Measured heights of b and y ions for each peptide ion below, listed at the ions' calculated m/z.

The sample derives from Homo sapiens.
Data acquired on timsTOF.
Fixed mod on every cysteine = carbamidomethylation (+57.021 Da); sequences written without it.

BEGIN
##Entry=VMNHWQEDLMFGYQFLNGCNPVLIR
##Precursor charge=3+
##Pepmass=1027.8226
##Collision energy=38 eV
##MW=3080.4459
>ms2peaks
• 288.203 (50) y_2
• 299.208 (47) y_5++
• 401.287 (84) y_3
• 500.355 (31) y_4
• 521.777 (52) y_9++
• 577.258 (24) b_9++
• 578.319 (53) y_10++
• 597.408 (51) y_5
• 642.779 (41) b_10++
• 651.853 (57) y_11++
• 711.451 (24) y_6
• 715.882 (56) y_12++
• 716.313 (72) b_11++
• 744.824 (55) b_12++
• 796.356 (41) b_6
• 825.925 (17) y_14++
• 871.482 (48) y_7
• 890.385 (63) b_14++
• 899.459 (33) y_15++
• 925.398 (26) b_7
• 928.503 (100) y_8
• 963.919 (43) b_15++
• 964.979 (53) y_16++
• 1020.461 (18) b_16++
• 1021.521 (18) y_17++
• 1040.425 (21) b_8
• 1042.546 (55) y_9
• 1077.482 (25) b_17++
• 1105.993 (55) b_18++
• 1153.510 (20) b_9
• 1155.630 (18) y_10
• 1186.008 (36) b_19++
• 1243.030 (25) b_20++
• 1284.550 (48) b_10
• 1300.625 (48) y_21++
• 1302.699 (22) y_11
• 1341.090 (17) b_22++
• 1397.632 (34) b_23++
• 1431.618 (45) b_11
• 1454.174 (16) b_24++
END

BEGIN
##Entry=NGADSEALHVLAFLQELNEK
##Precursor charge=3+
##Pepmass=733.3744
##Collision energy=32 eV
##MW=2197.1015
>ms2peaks
• 243.109 (22) b_3
• 358.136 (65) b_4
• 380.695 (85) y_6++
• 390.198 (16) y_3
• 437.237 (48) y_7++
• 448.199 (39) b_9++
• 497.733 (64) b_10++
• 503.282 (27) y_4
• 510.772 (40) y_8++
• 554.275 (55) b_11++
• 589.794 (100) b_12++
• 632.325 (30) y_5
• 663.328 (76) b_13++
• 760.384 (39) y_6
• 777.438 (52) y_13++
• 783.899 (57) b_15++
• 812.956 (48) y_14++
• 873.468 (17) y_7
• 920.994 (90) y_16++
• 978.507 (99) y_17++
• 994.459 (17) b_10
• 1014.026 (52) y_18++
• 1020.536 (27) y_8
• 1091.573 (33) y_9
• 1107.543 (47) b_11
• 1204.657 (35) y_10
• 1303.726 (16) y_11
END

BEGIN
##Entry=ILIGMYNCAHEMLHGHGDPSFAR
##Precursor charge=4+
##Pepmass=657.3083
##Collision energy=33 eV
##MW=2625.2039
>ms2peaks
• 397.281 (16) b_4
• 443.712 (51) y_8++
• 472.223 (54) y_9++
• 528.321 (42) b_5
• 540.752 (56) y_10++
• 577.309 (100) y_5
• 597.294 (47) y_11++
• 662.814 (22) y_12++
• 692.336 (35) y_6
• 727.336 (48) y_13++
• 749.358 (72) y_7
• 795.865 (35) y_14++
• 831.384 (74) y_15++
• 886.417 (26) y_8
• 911.399 (36) y_16++
• 943.438 (22) y_9
• 968.420 (75) y_17++
• 1049.952 (39) y_18++
• 1080.497 (14) y_10
• 1115.472 (29) y_19++
• 1143.983 (40) y_20++
• 1193.581 (23) y_11
END

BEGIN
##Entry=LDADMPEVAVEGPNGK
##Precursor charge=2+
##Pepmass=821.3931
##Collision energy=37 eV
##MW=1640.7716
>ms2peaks
• 229.118 (55) b_2
• 300.155 (38) b_3
• 318.177 (30) y_3
• 415.182 (33) b_4
• 415.230 (35) y_4
• 472.251 (48) y_5
• 546.223 (99) b_5
• 601.294 (56) y_6
• 643.276 (29) b_6
• 700.362 (42) y_7
• 771.400 (57) y_8
• 772.318 (19) b_7
• 870.468 (24) y_9
• 871.387 (28) b_8
• 942.424 (12) b_9
• 999.511 (17) y_10
• 1041.492 (24) b_10
• 1096.563 (100) y_11
• 1170.535 (18) b_11
• 1227.556 (26) b_12
• 1227.604 (52) y_12
• 1342.631 (13) y_13
END